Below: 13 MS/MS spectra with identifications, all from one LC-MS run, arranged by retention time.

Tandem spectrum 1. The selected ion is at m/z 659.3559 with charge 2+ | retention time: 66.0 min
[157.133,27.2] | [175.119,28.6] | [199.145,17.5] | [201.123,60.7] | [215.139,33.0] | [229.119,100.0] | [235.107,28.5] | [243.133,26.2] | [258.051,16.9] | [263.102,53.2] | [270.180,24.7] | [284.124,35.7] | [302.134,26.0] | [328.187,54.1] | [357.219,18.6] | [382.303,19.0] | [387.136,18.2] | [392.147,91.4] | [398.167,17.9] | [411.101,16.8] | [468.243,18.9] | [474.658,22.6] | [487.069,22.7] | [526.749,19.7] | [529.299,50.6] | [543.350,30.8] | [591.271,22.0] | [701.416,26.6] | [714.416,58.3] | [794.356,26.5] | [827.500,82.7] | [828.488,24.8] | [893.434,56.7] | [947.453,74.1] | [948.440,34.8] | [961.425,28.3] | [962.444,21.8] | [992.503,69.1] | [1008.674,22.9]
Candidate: FDEVIGKPEGVK
Match confidence: 90%
Precursor mass error: -0.3 ppm | Residues the ladder does not order: F1-D2, G6-K7, P8-K12
Peak assignments: [(235.107, "a2"), (263.102, "b2"), (270.180, "internal VIG"), (284.124, "internal PEG"), (392.147, "b3"), (529.299, "y5"), (714.416, "y7"), (827.500, "y8")]

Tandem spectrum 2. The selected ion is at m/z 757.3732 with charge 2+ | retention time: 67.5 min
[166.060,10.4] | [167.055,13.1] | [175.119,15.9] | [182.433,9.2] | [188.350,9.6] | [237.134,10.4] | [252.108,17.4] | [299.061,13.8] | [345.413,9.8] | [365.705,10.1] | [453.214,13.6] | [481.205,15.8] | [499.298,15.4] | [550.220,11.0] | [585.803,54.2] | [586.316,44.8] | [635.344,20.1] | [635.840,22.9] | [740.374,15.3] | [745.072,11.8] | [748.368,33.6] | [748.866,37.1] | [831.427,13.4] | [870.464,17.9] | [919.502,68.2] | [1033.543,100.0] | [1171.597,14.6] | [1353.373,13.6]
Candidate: EDVHNYGLSGPVAR
Match confidence: 90%
Precursor mass error: -0.2 ppm | Residues the ladder does not order: E1-D2, Y6-S9, G10-A13
Peak assignments: [(175.119, "y1"), (237.134, "internal VH"), (252.108, "internal HN"), (481.205, "b4"), (499.298, "y5"), (585.803, "y11^2"), (635.344, "y12^2"), (635.840, "y12^2 isotope"), (748.368, "p-H2O^2"), (748.866, "p-NH3^2"), (919.502, "y9"), (1033.543, "y10")]

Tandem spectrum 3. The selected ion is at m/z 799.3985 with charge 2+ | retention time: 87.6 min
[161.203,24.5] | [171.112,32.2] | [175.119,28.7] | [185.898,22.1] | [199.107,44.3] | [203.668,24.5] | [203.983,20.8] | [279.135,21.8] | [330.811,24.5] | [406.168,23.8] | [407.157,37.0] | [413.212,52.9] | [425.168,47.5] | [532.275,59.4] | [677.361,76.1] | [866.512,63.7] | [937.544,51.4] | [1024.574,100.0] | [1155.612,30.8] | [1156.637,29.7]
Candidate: EDPTMSAGLVIAHEK
Match confidence: 90%
Precursor mass error: +0.4 ppm | Residues the ladder does not order: E1-D2, P3-T4, G8-A12, H13-K15
Peak assignments: [(171.112, "internal GL"), (199.107, "internal PT"), (413.212, "y3"), (425.168, "b4-H2O"), (677.361, "y13^2"), (866.512, "y8"), (937.544, "y9"), (1024.574, "y10"), (1155.612, "y11")]

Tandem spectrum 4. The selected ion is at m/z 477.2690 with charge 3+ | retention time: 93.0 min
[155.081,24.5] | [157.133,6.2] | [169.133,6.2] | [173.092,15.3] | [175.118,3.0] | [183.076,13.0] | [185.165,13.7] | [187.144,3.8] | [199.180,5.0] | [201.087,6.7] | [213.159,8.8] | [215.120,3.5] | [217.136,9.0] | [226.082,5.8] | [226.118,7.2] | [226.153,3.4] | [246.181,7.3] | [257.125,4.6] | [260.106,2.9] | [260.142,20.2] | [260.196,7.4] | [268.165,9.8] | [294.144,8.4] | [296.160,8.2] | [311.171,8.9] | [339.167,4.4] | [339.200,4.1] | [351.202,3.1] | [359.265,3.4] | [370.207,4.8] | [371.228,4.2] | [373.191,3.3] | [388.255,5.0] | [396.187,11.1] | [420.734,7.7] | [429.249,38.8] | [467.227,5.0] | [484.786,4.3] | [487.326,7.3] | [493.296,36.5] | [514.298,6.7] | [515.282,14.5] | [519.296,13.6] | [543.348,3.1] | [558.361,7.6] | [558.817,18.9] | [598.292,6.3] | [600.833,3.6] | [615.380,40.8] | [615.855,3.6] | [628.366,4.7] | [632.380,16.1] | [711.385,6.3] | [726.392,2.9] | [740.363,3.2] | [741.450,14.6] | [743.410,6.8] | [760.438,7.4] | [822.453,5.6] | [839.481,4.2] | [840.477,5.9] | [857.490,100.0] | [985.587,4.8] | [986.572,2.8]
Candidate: EAIMKPQLMQLK
Match confidence: 99%
Precursor mass error: +1.3 ppm | Residues the ladder does not order: E1-A2, L11-K12
Peak assignments: [(173.092, "a2"), (183.076, "b2-H2O"), (201.087, "b2"), (226.118, "internal PQ"), (226.153, "internal KP"), (260.106, "internal MQ"), (260.142, "internal MK"), (260.196, "y2"), (296.160, "b3-H2O"), (339.200, "internal PQL"), (371.228, "y3-NH3"), (373.191, "internal QLM"), (388.255, "y3"), (420.734, "y7-NH3^2"), (429.249, "y7^2"), (484.786, "y8-NH3^2"), (493.296, "y8^2"), (519.296, "y4"), (558.817, "y9^2"), (632.380, "y5"), (711.385, "internal PQLMQL"), (743.410, "y6-NH3"), (760.438, "y6"), (857.490, "y7"), (985.587, "y8")]

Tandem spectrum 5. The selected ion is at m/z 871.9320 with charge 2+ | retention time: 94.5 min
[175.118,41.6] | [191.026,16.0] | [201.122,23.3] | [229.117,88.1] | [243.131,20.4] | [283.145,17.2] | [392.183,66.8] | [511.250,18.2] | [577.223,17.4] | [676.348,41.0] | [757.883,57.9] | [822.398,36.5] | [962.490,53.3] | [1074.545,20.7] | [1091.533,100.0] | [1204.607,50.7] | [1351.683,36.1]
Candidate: VEYFLETDKNTLDR
Match confidence: 99%
Precursor mass error: -1.6 ppm | Residues the ladder does not order: T7-D13
Peak assignments: [(175.118, "y1"), (201.122, "a2"), (229.117, "b2"), (392.183, "b3"), (676.348, "y11^2"), (757.883, "y12^2"), (822.398, "y13^2"), (962.490, "y8"), (1091.533, "y9"), (1204.607, "y10"), (1351.683, "y11")]

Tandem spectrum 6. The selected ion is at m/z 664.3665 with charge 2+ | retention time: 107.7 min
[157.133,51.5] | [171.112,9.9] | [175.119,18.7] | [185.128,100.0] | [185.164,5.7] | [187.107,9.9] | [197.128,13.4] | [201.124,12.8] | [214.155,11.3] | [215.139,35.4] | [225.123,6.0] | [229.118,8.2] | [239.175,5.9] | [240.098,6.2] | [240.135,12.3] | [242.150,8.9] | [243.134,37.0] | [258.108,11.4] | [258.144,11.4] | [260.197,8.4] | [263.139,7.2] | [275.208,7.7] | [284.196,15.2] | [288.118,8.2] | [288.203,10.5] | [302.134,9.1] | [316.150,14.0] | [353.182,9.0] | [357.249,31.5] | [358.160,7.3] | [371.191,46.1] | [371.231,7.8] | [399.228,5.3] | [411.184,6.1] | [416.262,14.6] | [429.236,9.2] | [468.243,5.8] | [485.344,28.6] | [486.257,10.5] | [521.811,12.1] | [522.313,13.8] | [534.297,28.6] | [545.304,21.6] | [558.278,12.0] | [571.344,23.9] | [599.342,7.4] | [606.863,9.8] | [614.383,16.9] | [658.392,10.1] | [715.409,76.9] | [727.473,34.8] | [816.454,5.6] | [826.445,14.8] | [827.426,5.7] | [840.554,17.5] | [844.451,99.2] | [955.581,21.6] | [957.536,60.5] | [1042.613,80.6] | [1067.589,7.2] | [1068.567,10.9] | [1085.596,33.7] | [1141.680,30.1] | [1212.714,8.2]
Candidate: LEQIEGLEQLR
Match confidence: 99%
Precursor mass error: +3.1 ppm | Residues the ladder does not order: L1-E2
Peak assignments: [(171.112, "internal GL"), (175.119, "y1"), (214.155, "internal QI-CO"), (215.139, "a2"), (225.123, "b2-H2O"), (240.098, "internal EQ-H2O"), (242.150, "internal QI"), (243.134, "b2"), (258.108, "internal EQ"), (288.203, "y2"), (353.182, "b3-H2O"), (371.191, "b3"), (416.262, "y3"), (534.297, "y9-H2O^2"), (545.304, "y4"), (658.392, "y5"), (715.409, "y6"), (826.445, "y7-H2O"), (827.426, "y7-NH3"), (844.451, "y7"), (957.536, "y8"), (1067.589, "y9-H2O"), (1068.567, "y9-NH3"), (1085.596, "y9")]

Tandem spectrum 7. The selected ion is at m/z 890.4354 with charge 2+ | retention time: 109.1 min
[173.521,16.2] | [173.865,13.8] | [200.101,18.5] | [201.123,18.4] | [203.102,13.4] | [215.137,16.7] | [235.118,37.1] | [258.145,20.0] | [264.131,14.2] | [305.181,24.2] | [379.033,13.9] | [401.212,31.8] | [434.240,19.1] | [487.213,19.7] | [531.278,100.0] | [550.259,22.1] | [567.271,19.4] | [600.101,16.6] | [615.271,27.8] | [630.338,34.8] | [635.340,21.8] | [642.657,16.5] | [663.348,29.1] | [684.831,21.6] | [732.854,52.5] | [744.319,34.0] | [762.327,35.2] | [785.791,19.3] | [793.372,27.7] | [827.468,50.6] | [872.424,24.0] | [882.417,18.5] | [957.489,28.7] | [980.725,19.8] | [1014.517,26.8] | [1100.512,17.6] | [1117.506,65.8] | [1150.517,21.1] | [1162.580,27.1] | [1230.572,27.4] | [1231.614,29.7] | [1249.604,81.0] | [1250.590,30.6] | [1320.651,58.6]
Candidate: DISPHIGWEDVPEGTK
Match confidence: 90%
Precursor mass error: +4.9 ppm | Residues the ladder does not order: D1-S3, P4-H5, G7-D10, P12-E13, G14-K16
Peak assignments: [(201.123, "a2"), (305.181, "y3"), (531.278, "y5"), (550.259, "b5"), (630.338, "y6"), (663.348, "b6"), (732.854, "y13^2"), (1117.506, "y10"), (1150.517, "b10"), (1249.604, "b11")]

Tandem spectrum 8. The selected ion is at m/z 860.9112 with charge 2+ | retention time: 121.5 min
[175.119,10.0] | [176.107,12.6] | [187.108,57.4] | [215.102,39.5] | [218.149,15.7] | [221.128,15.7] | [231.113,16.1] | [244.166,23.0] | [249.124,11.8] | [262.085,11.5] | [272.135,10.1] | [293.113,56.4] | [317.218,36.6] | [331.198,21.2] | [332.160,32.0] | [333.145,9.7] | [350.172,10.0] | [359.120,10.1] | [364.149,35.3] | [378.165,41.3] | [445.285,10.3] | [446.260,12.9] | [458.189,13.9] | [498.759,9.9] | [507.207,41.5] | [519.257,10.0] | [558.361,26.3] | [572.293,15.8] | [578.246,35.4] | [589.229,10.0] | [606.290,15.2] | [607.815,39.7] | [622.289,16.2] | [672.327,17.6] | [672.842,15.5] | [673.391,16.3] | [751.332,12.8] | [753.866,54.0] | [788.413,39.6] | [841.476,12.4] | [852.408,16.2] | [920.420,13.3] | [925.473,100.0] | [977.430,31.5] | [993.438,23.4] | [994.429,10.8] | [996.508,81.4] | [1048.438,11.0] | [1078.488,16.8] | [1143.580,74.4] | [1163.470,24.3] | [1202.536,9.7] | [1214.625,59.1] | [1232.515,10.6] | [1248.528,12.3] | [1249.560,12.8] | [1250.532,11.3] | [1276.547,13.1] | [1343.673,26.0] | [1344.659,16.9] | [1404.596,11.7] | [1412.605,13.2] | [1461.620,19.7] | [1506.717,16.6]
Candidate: DVYEAFAHDDIQGLK
Match confidence: 99%
Precursor mass error: -1.5 ppm | Residues the ladder does not order: D1-V2, L14-K15
Peak assignments: [(187.108, "a2"), (215.102, "b2"), (293.113, "internal YE"), (317.218, "y3"), (350.172, "a3"), (364.149, "internal YEA"), (378.165, "b3"), (498.759, "y9^2"), (507.207, "b4"), (558.361, "y5"), (572.293, "y10^2"), (578.246, "b5"), (607.815, "y11^2"), (672.327, "y12^2"), (673.391, "y6"), (753.866, "y13^2"), (788.413, "y7"), (852.408, "p-NH3^2"), (925.473, "y8"), (996.508, "y9"), (1048.438, "b9"), (1143.580, "y10"), (1163.470, "b10"), (1214.625, "y11"), (1276.547, "b11"), (1343.673, "y12"), (1404.596, "b12"), (1461.620, "b13"), (1506.717, "y13")]

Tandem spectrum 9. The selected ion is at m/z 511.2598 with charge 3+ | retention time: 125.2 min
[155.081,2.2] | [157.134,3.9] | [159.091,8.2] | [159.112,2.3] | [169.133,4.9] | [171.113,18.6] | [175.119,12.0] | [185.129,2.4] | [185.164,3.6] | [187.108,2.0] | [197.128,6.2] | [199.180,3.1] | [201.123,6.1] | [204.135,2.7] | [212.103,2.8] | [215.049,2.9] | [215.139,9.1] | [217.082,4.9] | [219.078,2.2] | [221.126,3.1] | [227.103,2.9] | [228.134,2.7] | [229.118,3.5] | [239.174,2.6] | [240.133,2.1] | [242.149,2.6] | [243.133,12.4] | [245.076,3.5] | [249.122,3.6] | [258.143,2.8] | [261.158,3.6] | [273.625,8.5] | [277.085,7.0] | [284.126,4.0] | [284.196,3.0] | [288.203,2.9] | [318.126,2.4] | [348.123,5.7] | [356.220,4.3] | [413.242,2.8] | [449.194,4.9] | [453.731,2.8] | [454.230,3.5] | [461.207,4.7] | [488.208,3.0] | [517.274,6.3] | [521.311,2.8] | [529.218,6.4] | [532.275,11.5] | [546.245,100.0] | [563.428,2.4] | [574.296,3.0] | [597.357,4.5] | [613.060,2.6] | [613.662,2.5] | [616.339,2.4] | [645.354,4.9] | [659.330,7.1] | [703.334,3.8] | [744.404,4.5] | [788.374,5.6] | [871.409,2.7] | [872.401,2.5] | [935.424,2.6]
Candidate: AVLELAM[+15.9949]EIPNC[+57.0215]R
Match confidence: 99%
Precursor mass error: +2.7 ppm | Residues the ladder does not order: A1-V2, L5-A6, N11-C12
Peak assignments: [(157.134, "internal LA-CO"), (171.113, "b2"), (175.119, "y1"), (185.129, "internal LA"), (212.103, "internal PN"), (215.139, "internal LE-CO"), (219.078, "internal AM[+15.9949]"), (243.133, "internal LE"), (273.625, "y4^2"), (277.085, "internal M[+15.9949]E"), (284.196, "b3"), (318.126, "y2-NH3"), (348.123, "internal AM[+15.9949]E"), (356.220, "internal LEL"), (413.242, "b4"), (449.194, "y3"), (454.230, "internal EIPN"), (461.207, "internal ELAM[+15.9949]"), (529.218, "y4-NH3"), (546.245, "y4"), (597.357, "b6"), (659.330, "y5"), (744.404, "b7"), (788.374, "y6"), (871.409, "y7-CH4SO")]

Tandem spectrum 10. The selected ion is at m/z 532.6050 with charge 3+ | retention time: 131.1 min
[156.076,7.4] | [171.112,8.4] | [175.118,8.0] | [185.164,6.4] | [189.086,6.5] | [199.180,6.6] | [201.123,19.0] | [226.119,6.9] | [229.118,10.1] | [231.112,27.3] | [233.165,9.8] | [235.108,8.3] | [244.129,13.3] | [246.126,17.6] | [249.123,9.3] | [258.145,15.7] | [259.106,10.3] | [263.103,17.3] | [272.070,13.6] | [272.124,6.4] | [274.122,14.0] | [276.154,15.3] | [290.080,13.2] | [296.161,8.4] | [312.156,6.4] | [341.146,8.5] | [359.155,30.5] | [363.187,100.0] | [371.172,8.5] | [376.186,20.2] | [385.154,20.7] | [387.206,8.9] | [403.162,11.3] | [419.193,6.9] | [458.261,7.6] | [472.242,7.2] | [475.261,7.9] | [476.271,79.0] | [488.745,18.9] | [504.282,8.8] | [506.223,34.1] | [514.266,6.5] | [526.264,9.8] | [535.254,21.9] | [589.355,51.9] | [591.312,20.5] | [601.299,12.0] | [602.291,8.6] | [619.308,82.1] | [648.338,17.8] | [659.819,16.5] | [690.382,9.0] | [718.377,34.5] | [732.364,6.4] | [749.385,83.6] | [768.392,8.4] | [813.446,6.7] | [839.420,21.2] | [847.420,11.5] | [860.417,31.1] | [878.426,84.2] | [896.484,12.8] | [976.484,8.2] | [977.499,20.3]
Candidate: DKDFLVEC[+57.0215]LLSEK
Match confidence: 99%
Precursor mass error: +1.2 ppm | Residues the ladder does not order: D1-K2, E12-K13
Peak assignments: [(201.123, "internal LS"), (226.119, "b2-H2O"), (229.118, "internal VE"), (235.108, "internal DF-CO"), (244.129, "b2"), (246.126, "internal C[+57.0215]L-CO"), (258.145, "y2-H2O"), (263.103, "internal DF"), (272.070, "internal EC[+57.0215]-H2O"), (274.122, "internal C[+57.0215]L"), (276.154, "y2"), (290.080, "internal EC[+57.0215]"), (341.146, "b3-H2O"), (359.155, "b3"), (363.187, "y3"), (376.186, "internal DFL"), (385.154, "internal EC[+57.0215]L-H2O"), (387.206, "internal C[+57.0215]LL"), (403.162, "internal EC[+57.0215]L"), (458.261, "y4-H2O"), (476.271, "y4"), (504.282, "internal KDFL"), (506.223, "b4"), (589.355, "y5"), (591.312, "a5"), (601.299, "b5-H2O"), (619.308, "b5"), (690.382, "a6"), (718.377, "b6"), (732.364, "y6-NH3"), (749.385, "y6"), (847.420, "b7"), (860.417, "y7-H2O"), (878.426, "y7"), (977.499, "y8")]

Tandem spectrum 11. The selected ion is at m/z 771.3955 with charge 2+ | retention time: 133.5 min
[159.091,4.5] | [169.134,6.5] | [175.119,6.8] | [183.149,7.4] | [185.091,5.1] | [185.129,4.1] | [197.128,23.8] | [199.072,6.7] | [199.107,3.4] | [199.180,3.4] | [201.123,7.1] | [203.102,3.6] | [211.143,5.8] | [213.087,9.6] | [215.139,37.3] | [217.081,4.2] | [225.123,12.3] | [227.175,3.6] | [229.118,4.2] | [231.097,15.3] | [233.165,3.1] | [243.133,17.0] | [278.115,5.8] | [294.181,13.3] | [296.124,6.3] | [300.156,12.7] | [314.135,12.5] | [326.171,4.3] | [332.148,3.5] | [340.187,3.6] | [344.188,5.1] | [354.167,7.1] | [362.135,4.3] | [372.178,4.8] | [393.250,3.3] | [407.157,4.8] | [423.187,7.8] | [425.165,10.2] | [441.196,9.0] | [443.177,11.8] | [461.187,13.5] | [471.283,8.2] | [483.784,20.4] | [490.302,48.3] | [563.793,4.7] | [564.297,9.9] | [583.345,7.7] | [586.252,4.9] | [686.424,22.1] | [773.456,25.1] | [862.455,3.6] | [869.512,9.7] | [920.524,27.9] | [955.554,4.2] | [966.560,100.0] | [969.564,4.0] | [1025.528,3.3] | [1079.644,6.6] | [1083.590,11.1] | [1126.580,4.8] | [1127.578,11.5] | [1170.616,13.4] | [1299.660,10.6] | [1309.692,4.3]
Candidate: EIESYFSPVPVFK
Match confidence: 99%
Precursor mass error: -3.2 ppm | Residues the ladder does not order: E1-I2, P8-V9, F12-K13
Peak assignments: [(215.139, "a2"), (225.123, "b2-H2O"), (243.133, "b2"), (294.181, "y2"), (354.167, "b3-H2O"), (372.178, "b3"), (393.250, "y3"), (441.196, "b4-H2O"), (490.302, "y4"), (686.424, "y6"), (773.456, "y7"), (920.524, "y8"), (1083.590, "y9"), (1170.616, "y10"), (1299.660, "y11")]

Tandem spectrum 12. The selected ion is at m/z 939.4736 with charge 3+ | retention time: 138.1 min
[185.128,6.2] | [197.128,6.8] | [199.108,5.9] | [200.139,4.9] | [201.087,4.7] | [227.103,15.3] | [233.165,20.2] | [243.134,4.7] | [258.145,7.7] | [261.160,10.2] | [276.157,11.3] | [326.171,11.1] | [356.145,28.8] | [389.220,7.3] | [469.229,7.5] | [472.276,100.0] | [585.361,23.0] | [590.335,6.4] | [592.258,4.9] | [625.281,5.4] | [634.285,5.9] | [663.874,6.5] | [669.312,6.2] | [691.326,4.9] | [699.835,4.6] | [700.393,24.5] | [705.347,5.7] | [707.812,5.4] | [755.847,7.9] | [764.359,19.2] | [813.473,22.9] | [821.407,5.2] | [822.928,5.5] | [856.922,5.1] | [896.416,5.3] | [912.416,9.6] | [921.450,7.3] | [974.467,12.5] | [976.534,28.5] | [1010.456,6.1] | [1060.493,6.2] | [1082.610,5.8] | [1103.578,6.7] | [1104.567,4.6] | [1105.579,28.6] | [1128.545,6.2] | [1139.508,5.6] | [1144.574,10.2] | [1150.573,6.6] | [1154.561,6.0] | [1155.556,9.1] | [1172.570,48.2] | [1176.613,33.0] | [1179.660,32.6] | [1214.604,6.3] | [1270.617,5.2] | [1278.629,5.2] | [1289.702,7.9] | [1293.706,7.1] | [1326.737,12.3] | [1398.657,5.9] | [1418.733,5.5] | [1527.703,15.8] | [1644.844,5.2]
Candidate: LFQENGREPTPEEIAEYLDIPVEK
Match confidence: 99%
Precursor mass error: +2.6 ppm | Residues the ladder does not order: L1-F2, E4-E8, P9-T10, P11-E12, P21-V22, E23-K24
Peak assignments: [(185.128, "internal IA"), (197.128, "internal PV"), (199.108, "internal PT"), (201.087, "internal AE"), (227.103, "internal EP"), (233.165, "a2"), (243.134, "internal EI"), (258.145, "y2-H2O"), (261.160, "b2"), (276.157, "y2"), (326.171, "internal DIP"), (356.145, "internal PEE"), (389.220, "b3"), (469.229, "internal PEEI"), (472.276, "y4"), (585.361, "y5"), (669.312, "internal PEEIAE"), (691.326, "b12-NH3^2"), (699.835, "b12^2"), (700.393, "y6"), (755.847, "b13-NH3^2"), (764.359, "b13^2"), (813.473, "y7"), (822.928, "y14^2"), (912.416, "b16-NH3^2"), (974.467, "b8"), (976.534, "y8"), (1105.579, "y9"), (1144.574, "a10"), (1154.561, "b10-H2O"), (1155.556, "b10-NH3"), (1172.570, "b10"), (1176.613, "y10"), (1214.604, "y21^2"), (1278.629, "y22^2"), (1289.702, "y11"), (1398.657, "b12"), (1418.733, "y12"), (1527.703, "b13"), (1644.844, "y14")]

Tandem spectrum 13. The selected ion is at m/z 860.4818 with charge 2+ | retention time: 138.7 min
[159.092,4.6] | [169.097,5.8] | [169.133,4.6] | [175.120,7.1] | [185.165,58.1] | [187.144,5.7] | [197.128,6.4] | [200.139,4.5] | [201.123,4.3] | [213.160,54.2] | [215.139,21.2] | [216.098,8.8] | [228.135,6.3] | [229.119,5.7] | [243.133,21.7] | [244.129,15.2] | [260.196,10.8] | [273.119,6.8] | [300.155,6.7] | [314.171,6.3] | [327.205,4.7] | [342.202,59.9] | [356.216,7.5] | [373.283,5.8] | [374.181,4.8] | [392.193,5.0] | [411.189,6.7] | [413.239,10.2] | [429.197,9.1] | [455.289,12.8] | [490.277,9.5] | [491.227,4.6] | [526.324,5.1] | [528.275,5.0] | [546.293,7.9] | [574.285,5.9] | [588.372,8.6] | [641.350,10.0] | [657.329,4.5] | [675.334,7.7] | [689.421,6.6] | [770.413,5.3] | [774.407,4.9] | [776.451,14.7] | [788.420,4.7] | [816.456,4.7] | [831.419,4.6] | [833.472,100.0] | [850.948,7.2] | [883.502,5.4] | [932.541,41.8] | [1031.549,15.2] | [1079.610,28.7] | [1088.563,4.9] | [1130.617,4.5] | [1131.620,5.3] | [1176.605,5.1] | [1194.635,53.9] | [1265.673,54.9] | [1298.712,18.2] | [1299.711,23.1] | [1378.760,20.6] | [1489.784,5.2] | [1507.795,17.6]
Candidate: VIELADFVGSTSQILK
Match confidence: 99%
Precursor mass error: +2.1 ppm | Residues the ladder does not order: V1-I2, S12-Q13, L15-K16
Peak assignments: [(185.165, "a2"), (213.160, "b2"), (215.139, "internal IE-CO"), (216.098, "internal SQ"), (243.133, "internal IE"), (244.129, "internal VGS"), (260.196, "y2"), (300.155, "internal LAD"), (314.171, "internal ELA"), (342.202, "b3"), (356.216, "internal IEL"), (373.283, "y3"), (429.197, "internal ELAD"), (455.289, "b4"), (526.324, "b5"), (588.372, "y5"), (641.350, "b6"), (689.421, "y6"), (770.413, "b7-H2O"), (776.451, "y7"), (788.420, "b7"), (833.472, "y8"), (932.541, "y9"), (1031.549, "b10"), (1079.610, "y10"), (1194.635, "y11"), (1265.673, "y12"), (1378.760, "y13"), (1489.784, "y14-H2O"), (1507.795, "y14")]

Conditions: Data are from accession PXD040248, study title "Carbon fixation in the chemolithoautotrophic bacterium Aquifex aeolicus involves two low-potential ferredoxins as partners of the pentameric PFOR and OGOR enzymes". Taxon: Aquifex aeolicus. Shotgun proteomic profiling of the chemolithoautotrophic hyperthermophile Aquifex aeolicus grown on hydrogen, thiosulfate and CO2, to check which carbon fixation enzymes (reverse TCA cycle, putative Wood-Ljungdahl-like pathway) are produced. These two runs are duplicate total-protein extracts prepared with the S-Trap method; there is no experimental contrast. Conditions of this sample: strain: VF5; material: cells; medium: SME mineral medium with thiosulfate under H2/CO2; time: late exponential phase; extract: total protein extract (5% SDS), S-Trap digestion. Enzyme used for proteolysis: trypsin. Instrument = Q Exactive; fragmentation = HCD.